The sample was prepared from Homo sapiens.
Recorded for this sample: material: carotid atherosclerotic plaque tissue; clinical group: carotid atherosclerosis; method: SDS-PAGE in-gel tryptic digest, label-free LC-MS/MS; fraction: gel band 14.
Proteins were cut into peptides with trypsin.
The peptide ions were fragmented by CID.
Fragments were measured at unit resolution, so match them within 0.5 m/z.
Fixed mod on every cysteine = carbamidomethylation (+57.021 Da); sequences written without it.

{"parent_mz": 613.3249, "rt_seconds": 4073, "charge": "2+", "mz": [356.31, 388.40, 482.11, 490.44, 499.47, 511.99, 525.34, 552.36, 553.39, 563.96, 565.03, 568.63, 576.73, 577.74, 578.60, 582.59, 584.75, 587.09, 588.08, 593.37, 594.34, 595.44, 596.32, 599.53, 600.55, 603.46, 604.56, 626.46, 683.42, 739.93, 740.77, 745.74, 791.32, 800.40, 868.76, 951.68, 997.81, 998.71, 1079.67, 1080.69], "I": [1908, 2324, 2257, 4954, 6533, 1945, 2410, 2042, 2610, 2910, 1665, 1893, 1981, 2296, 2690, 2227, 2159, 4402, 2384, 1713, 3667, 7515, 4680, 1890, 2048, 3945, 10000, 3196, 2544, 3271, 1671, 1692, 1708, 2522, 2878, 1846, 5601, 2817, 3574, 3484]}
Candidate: VEEELTHLQK - 99%
PTMs: none; Chemical formula: C53H88N14O19; Theoretical neutral mass: 1224.6350 Da; Precursor mass error: +0.2 ppm; Share of listed intensity explained: 39%; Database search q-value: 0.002; Protein: Isoform 2 of Tropomyosin alpha-4 chain (TPM4, P67936-2); Observed mass: 1224.635 Da; Order taken from the database: E4-L5
Identified fragments: y3+ (388.40) | y8++ (499.47) | y4+ (525.34) | y9++ (563.96) | b5+ (600.55) | precursor-H2O++ (604.56) | y5+ (626.46) | b6-H2O+ (683.42) | y7+ (868.76) | b8+ (951.68) | y8+ (997.81) | y8+ M+1 (998.71) | b9+ (1079.67)